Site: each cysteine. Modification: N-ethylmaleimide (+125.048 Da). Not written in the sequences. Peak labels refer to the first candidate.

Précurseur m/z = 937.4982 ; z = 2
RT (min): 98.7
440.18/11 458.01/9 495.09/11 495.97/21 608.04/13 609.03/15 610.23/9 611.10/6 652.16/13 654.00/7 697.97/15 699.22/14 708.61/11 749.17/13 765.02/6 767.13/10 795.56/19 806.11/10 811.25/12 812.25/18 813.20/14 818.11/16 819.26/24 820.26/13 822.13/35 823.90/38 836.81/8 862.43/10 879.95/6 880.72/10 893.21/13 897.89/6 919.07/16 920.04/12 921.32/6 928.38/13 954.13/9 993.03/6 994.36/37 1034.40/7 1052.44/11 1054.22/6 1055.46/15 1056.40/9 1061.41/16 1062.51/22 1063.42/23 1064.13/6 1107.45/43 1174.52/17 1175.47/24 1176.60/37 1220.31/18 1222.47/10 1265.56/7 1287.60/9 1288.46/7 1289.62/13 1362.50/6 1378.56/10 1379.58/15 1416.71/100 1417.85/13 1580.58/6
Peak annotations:
- y5, 652.16
- y7, 822.13
- y8, 893.21
- y9, 994.36
- y10, 1107.45
- y13, 1416.71
- b5, 458.01
- b11, 1052.44
- b13, 1222.47
- b16, 1580.58
- b5-H2O, 440.18
- b9-H2O, 862.43
- b11-H2O, 1034.40
- precursor-H2O 2+, 928.38
- y13 iso1, 1417.85
Plausible peptides: {"LADGTPVIITAGIDQDFK": "99%"}
PTMs: none | Calculated monoisotopic mass: 1872.9833 Da | Precursor error: -0.8 ppm | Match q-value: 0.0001 | Residues the ladder does not order: L1-T5, P6-I8, G12-I13, D14-D16, F17-K18

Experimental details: Proteins were subjected to digestion with trypsin. Setup: Orbitrap Fusion Lumos, CID. Expect fragment mass errors of up to 0.5 m/z.